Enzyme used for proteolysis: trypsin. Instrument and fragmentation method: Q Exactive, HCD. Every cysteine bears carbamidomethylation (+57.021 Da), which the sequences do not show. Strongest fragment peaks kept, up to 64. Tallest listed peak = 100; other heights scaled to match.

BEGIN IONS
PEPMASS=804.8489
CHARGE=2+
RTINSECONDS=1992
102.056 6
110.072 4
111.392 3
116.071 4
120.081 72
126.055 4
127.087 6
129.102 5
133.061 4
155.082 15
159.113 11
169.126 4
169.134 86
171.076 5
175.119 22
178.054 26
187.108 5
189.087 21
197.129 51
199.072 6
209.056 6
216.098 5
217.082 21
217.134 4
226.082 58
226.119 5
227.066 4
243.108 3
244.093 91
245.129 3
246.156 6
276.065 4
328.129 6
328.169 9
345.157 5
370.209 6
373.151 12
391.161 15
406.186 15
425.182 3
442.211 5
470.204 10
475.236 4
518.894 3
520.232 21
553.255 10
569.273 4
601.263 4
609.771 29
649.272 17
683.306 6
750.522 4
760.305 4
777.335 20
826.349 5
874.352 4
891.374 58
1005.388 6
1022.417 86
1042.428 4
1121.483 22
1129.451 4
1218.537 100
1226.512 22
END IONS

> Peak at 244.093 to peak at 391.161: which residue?
Spacing 147.068 -> phenylalanine (F), residue mass 147.068.

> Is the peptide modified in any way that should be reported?
No, none to report.

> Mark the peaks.
102.06: a1
120.08: F immonium
169.13: internal PV-CO
175.12: y1
197.13: internal PV
216.10: a2
217.13: internal FP-CO
226.08: b2-H2O
227.07: b2-NH3
243.11: internal NQ
244.09: b2
245.13: internal FP
246.16: y2
328.17: internal PVM
345.16: internal VMN
373.15: b3-H2O
391.16: b3
406.19: y3
442.21: internal PVMN
470.20: b4-H2O
475.24: internal FPVM
520.23: y4
569.27: b5-H2O
601.26: y10-NH3 2+
609.77: y10 2+
649.27: y5
683.31: y11 2+
760.31: y6-NH3
777.34: y6
874.35: y7-NH3
891.37: y7
1005.39: y8-NH3
1022.42: y8
1121.48: y9
1218.54: y10

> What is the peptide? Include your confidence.
1) ENFPVMNQENCAR 0.99

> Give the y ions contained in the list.
y1, y2, y3, y4, y5, y6, y7, y8, y9, y10 and y11.

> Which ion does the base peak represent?
You are looking at y10 at m/z 1218.537, which corresponds to the last 10 residues (PVMNQENCAR), charge 1+.